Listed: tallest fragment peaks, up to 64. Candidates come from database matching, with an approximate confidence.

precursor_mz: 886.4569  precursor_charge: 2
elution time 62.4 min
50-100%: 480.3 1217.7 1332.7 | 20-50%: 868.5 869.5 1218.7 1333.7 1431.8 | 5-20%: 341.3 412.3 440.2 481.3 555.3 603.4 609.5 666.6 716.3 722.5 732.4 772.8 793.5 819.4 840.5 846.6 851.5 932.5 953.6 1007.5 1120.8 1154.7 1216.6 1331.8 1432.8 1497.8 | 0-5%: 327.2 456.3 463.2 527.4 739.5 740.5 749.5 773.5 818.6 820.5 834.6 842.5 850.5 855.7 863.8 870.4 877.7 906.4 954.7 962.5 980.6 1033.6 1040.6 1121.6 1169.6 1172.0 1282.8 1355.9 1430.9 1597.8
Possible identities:
  GGIIVDPSTLSQ(+0.98)GELER (99%)
Modifications: deamidation on Q12
Elemental formula: C75H126N20O29
Calculated monoisotopic mass: 1770.9000 Da
Mass error: -0.4 ppm
Matched intensity: 57%
Cleavages seen: 10 of 16
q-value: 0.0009
Neutral mass: 1770.899 Da
Residues whose order the peaks leave open: G1-I3, P7-S8, G13-E16
Fragment assignments:
341.3 → b4
412.3 → a5
440.2 → b5
527.4 → a6
555.3 → b6
603.4 → y5
609.5 → y11^2
716.3 → y13^2
722.5 → b8-NH3
732.4 → y6
739.5 → b8
772.8 → y14^2
819.4 → y7
820.5 → y7 M+1
840.5 → b9
877.7 → precursor-H2O^2
932.5 → y8
953.6 → b10
954.7 → b10 M+1
1033.6 → y9
1040.6 → b11
1169.6 → b12
1217.7 → y11
1218.7 → y11 M+1
1332.7 → y12
1333.7 → y12 M+1
1431.8 → y13
1432.8 → y13 M+1
1597.8 → b16

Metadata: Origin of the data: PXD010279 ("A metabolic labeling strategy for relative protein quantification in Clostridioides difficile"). The sample comes from Clostridioides difficile 630. The sample: strain: 630Δerm; material: cells; extract: cytosolic protein fraction; medium: brain heart infusion (BHI) complex medium; time: late exponential phase; internal standard: 15N-labelled cells grown on 15N-CDCM. Protein cleavage by trypsin. Instrument: LTQ Orbitrap Velos (fragmentation by CID). The fragment scans are low resolution (about ±0.5 m/z).